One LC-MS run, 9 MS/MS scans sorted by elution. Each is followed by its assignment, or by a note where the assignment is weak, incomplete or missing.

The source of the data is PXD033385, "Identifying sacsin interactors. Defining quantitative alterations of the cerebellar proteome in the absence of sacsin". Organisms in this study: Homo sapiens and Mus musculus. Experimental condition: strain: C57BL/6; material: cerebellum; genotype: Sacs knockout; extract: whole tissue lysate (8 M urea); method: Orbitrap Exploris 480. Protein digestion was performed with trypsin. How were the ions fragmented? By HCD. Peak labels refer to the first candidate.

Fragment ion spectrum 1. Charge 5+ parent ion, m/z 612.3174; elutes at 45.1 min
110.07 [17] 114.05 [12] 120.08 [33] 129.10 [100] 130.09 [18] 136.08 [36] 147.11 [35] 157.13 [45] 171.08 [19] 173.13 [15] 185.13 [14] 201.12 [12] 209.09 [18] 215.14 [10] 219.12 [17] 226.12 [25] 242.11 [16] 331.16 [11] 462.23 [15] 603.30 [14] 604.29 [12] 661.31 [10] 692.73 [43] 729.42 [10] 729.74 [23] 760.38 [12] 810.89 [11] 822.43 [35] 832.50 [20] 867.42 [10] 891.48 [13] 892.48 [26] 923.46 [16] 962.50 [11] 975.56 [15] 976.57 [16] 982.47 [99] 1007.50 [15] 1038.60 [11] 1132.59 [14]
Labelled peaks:
147.11 y1+
822.43 y8+
185.13 b2+
661.31 b6+
331.16 b6++
760.38 b7+
923.46 b8+
462.23 b8++
129.10 y1-H2O+
130.09 y1-NH3+
157.13 a2+
110.07 imm(H)
136.08 imm(Y)
Leading candidate: ALSDHHVYLEGTLLKPNM(ox)VTPGHACPIK (55%)

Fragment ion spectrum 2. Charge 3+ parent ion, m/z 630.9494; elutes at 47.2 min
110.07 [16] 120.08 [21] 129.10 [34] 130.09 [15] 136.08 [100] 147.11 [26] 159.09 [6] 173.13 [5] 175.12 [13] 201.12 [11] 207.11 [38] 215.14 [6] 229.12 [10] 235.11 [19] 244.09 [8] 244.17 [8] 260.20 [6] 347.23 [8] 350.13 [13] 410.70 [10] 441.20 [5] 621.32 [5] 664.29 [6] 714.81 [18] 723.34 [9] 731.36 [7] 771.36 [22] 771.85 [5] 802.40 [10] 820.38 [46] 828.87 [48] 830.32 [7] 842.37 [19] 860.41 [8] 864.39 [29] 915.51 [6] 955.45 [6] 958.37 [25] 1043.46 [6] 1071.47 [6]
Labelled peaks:
147.11 y1+
260.20 y2+
347.23 y3+
723.34 y6+
820.38 y7+
410.70 y7++
664.29 y11++
714.81 y12++
771.36 y13++
828.87 y14++
864.39 y15++
235.11 b2+
350.13 b3+
830.32 b7+
958.37 b8+
1071.47 b9+
129.10 y1-H2O+
130.09 y1-NH3+
207.11 a2+
1043.46 a9+
173.13 int SL-CO
201.12 int SL
215.14 int LT
229.12 int DL
244.09 int DQ
136.08 imm(Y)
Leading candidate: YADLTEDQLPSC(cam)ESLK + a sodium ion in place of a proton (+21.982 Da) (site open) (90%)

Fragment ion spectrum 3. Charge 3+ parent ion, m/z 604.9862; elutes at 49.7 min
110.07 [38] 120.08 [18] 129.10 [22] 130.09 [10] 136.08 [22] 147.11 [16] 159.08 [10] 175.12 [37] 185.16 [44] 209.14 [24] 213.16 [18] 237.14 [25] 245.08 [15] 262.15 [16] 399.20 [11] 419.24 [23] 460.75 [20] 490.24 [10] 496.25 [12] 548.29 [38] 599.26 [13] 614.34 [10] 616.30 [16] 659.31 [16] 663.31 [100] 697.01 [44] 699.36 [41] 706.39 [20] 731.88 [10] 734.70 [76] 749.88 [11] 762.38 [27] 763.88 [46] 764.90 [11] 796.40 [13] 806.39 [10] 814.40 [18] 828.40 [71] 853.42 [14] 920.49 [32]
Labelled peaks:
147.11 y1+
920.49 y8+
460.75 y8++
614.34 y11++
764.90 y14++
129.10 y1-H2O+
130.09 y1-NH3+
806.39 y7-NH3+
159.08 a2+
120.08 imm(F)
Leading candidate: DAPPFGPPIPNGTTFRK at M+1 (80%)

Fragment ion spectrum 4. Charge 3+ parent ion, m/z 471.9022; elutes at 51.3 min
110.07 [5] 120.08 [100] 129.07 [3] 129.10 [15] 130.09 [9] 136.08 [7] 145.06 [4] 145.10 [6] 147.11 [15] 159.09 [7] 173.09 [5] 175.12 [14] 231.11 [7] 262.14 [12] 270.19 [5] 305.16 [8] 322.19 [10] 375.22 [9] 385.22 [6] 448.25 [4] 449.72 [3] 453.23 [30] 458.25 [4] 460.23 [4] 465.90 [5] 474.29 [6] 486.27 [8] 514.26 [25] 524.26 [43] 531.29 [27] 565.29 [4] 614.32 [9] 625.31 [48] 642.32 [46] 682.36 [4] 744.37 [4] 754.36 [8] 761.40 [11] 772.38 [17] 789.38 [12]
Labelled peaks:
175.12 y1+
322.19 y2+
453.23 y3+
524.26 y4+
625.31 y5+
772.38 y6+
270.19 b2+
385.22 b3+
514.26 b4+
642.32 b5+
789.38 b6+
305.16 y2-NH3+
754.36 y6-H2O+
486.27 a4+
614.32 a5+
761.40 a6+
465.90 p-H2O+++
145.10 int TA-CO
173.09 int TA
120.08 imm(F)
Leading candidate: RIS(fo)EQFTAMFR (90%)
Monoisotopic mass: 1412.6871 Da; Matched intensity: 73%

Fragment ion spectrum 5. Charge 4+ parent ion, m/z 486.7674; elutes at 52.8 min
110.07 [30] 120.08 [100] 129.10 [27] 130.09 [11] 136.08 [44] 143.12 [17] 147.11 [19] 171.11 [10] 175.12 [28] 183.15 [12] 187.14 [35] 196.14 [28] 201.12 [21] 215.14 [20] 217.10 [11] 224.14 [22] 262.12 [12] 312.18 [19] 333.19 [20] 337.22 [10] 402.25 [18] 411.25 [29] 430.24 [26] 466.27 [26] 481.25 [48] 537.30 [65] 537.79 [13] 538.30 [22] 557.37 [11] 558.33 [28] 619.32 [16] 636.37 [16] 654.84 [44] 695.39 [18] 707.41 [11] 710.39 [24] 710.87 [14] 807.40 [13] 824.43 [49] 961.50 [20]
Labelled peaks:
175.12 y1+
312.18 y2+
411.25 y3+
695.39 y6+
824.43 y7+
961.50 y8+
481.25 y8++
537.79 y9++
619.32 y10++
654.84 y11++
466.27 b4+
537.30 b5+
636.37 b6+
707.41 b7+
710.87 b13++
807.40 y7-NH3+
224.14 b2-H2O+
337.22 b3-H2O+
143.12 int AV-CO
171.11 int AV
110.07 imm(H)
136.08 imm(Y)
Leading candidate: QILE(-h2o)AVAYLHENGIVHR (75%)

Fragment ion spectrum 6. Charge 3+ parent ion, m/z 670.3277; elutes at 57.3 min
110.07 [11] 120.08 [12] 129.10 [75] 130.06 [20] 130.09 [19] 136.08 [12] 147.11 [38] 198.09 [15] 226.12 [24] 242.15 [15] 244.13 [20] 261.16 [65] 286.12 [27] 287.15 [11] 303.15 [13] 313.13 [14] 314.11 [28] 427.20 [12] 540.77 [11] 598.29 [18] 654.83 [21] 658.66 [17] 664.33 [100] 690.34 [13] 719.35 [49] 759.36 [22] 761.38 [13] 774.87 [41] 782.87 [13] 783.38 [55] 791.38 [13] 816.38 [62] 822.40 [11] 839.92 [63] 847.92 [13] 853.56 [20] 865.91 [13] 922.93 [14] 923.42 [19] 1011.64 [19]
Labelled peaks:
147.11 y1+
261.16 y2+
690.34 y6+
761.38 y7+
540.77 y9++
598.29 y10++
654.83 y11++
719.35 y12++
783.38 y13++
839.92 y14++
129.10 y1-H2O+
130.09 y1-NH3+
244.13 y2-NH3+
774.87 y13-NH3++
313.13 b2-H2O+
314.11 b2-NH3+
427.20 b3-NH3+
759.36 b12-H2O++
816.38 b13-H2O++
865.91 b14-H2O++
922.93 b15-H2O++
923.42 b15-NH3++
303.15 a2+
664.33 p-H2O+++
242.15 int LQ
136.08 imm(Y)
Leading candidate: QW(ox)LQEIDRYASENVNK (75%)

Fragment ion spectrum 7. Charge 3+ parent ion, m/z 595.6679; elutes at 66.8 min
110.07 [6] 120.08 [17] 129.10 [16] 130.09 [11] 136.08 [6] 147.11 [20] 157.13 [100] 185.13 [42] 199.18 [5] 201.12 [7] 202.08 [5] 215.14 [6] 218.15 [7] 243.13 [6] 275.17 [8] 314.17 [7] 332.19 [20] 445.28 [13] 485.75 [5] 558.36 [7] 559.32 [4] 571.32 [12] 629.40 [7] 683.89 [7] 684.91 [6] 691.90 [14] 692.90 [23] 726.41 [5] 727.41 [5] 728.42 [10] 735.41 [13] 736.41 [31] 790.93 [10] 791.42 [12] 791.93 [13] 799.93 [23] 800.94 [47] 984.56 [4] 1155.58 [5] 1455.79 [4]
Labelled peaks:
147.11 y1+
218.15 y2+
275.17 y3+
332.19 y4+
445.28 y5+
558.36 y6+
629.40 y7+
692.90 y13++
736.41 y14++
800.94 y15++
185.13 b2+
314.17 b3+
727.41 b13++
129.10 y1-H2O+
130.09 y1-NH3+
201.12 y2-NH3+
683.89 y13-H2O++
791.93 y15-H2O++
157.13 a2+
215.14 int LE-CO
243.13 int LE
120.08 imm(F)
Leading candidate: ALESPERP(ox)FLAILGGAK (35%); else ALESP(ox)ERPFLAILGGAK (35%)
Positional isomers that this scan does not fully resolve.

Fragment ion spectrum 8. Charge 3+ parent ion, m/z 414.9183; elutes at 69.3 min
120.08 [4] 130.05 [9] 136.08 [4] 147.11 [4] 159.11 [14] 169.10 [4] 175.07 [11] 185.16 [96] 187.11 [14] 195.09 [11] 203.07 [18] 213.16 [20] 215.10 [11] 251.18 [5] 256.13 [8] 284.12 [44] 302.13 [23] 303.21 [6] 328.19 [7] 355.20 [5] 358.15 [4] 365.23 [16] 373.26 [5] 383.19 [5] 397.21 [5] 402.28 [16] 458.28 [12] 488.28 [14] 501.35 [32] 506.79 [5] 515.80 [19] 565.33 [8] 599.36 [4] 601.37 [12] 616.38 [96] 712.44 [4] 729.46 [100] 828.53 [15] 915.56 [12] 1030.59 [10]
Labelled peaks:
147.11 y1+
303.21 y2+
402.28 y3+
501.35 y4+
251.18 y4++
616.38 y5+
729.46 y6+
365.23 y6++
828.53 y7+
915.56 y8+
458.28 y8++
1030.59 y9+
515.80 y9++
565.33 y10++
213.16 b2+
328.19 b3+
599.36 y5-NH3+
712.44 y6-NH3+
506.79 y9-H2O++
397.21 b4-H2O+
185.16 a2+
159.11 int SV-CO
169.10 int SV-H2O
175.07 int DS-CO
187.11 int SV
203.07 int DS
215.10 int VD
284.12 int VDS-H2O
302.13 int VDS
Leading candidate: LVDSVLDVVRK (99%)
Monoisotopic mass: 1241.7343 Da; Matched intensity: 89%; Cleavage: one end was not made by the enzyme

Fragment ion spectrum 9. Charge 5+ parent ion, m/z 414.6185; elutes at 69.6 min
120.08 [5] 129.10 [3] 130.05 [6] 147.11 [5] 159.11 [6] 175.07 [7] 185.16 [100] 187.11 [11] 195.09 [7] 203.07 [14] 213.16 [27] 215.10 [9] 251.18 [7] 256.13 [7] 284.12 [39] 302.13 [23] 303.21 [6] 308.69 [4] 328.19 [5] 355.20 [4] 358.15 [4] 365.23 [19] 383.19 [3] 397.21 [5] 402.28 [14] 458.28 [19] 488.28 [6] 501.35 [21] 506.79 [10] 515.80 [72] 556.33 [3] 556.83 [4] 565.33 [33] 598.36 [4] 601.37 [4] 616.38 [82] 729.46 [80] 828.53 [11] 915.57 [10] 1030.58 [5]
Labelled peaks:
147.11 y1+
303.21 y2+
402.28 y3+
501.35 y4+
251.18 y4++
616.38 y5+
308.69 y5++
729.46 y6+
365.23 y6++
828.53 y7+
915.57 y8+
458.28 y8++
1030.58 y9+
515.80 y9++
565.33 y10++
195.09 b2+
358.15 b3+
129.10 y1-H2O+
598.36 y5-H2O+
506.79 y9-H2O++
556.33 y10-H2O++
159.11 int SV-CO
175.07 int DS-CO
185.16 int LV-CO
187.11 int SV
203.07 int DS
213.16 int LV
215.10 int VD
284.12 int VDS-H2O
302.13 int VDS
328.19 int LVD
556.83 y10-H2O++ iso1
Leading candidate: GHYT(-h2o)EGAELVDSVLDVVRK (50%); else GHYTE(-h2o)GAELVDSVLDVVRK (20%); else GHYTEGAE(-h2o)LVDSVLDVVRK (20%)
Positional isomers that this scan does not fully resolve.